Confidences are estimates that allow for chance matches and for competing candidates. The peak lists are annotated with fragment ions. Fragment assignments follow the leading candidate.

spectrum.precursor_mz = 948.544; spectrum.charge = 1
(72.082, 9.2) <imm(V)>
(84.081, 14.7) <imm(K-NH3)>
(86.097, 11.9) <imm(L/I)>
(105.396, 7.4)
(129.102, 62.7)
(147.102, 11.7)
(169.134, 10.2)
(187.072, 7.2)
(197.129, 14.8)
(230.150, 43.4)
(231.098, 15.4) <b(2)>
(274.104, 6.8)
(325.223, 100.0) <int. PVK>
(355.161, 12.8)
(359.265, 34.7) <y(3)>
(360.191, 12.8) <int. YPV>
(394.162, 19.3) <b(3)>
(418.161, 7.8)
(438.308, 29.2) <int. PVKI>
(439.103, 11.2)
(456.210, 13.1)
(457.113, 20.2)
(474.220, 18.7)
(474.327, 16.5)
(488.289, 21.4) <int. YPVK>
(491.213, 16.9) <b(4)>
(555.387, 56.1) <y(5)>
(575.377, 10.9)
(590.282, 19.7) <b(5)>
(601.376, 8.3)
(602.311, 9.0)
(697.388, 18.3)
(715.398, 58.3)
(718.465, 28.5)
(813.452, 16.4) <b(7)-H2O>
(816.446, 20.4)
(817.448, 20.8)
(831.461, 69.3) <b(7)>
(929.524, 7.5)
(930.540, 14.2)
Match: TEYPVKIV (0.99)
Formula: C45H73N9O13
Theoretical neutral mass: 947.5328 Da
Cleavages seen: 5 of 7
Protein match: Nardilysin (NRDC, O43847)
Taxon: Homo sapiens
Residues the ladder does not order: T1-E2, K6-I7
Probably mixed in: GESVTKLTL, charge 1, m/z 947.54; its peaks: b(2) 187.072, b(3) 274.104, b(5) 474.220, y(4) 474.327, y(5) 575.377, b(6) 602.311, b(7) 715.398, b(8) 816.446

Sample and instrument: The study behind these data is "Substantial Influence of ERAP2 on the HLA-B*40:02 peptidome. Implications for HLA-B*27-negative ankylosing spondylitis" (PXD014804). The sample was sourced from Homo sapiens. Conditions of this sample: strain: HMy2.C1R transfected with HLA-B*40:02; material: B lymphoblastoid cells; extract: HLA class I-bound peptides (W6/32 immunoaffinity, acid elution). Note that the peptides were measured with no protease digestion. Instrument and fragmentation method: Q Exactive, HCD.